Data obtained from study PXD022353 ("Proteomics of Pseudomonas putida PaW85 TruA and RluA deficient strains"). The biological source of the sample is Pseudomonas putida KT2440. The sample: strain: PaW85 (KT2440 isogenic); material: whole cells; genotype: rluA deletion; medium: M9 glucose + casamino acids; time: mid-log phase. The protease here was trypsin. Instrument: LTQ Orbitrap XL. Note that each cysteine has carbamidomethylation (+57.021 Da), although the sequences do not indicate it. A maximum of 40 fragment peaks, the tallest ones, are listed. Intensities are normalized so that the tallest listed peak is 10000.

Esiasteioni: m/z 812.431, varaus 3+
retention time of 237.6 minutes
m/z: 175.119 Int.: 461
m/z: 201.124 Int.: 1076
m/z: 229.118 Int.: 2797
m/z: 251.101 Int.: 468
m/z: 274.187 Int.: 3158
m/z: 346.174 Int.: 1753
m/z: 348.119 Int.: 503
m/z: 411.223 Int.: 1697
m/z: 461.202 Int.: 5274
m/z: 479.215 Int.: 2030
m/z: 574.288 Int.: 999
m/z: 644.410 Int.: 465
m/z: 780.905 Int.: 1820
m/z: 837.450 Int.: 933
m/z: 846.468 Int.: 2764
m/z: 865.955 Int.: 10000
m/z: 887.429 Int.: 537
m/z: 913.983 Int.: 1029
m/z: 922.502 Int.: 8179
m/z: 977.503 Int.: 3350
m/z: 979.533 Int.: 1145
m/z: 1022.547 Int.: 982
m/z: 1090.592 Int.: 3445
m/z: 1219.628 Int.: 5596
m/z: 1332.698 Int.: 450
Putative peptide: LDYSILGLNNLELMSDKLEVR (near certain)
Formula: C107H179N27O35S; Matched intensity: 90%; Bond coverage: 14 of 20; From protein: LPS-assembly lipoprotein LptE (lptE, Q88DN0); Organism: Pseudomonas putida; Neutral mass: 2434.271 Da; Order not shown by the fragments: L1-D2, N9-L11, S15-D16, K17-E19
Annotated peaks: 175.119 -> y1, 201.124 -> a2, 229.118 -> b2, 251.101 -> internal YS, 274.187 -> y2, 461.202 -> b4-H2O, 479.215 -> b4, 574.288 -> b5-H2O, 644.410 -> y5, 780.905 -> y13++, 837.450 -> y14++, 846.468 -> y7, 865.955 -> y15++, 913.983 -> y16-NH3++, 922.502 -> y16++, 977.503 -> y8, 1022.547 -> y18++, 1090.592 -> y9, 1219.628 -> y10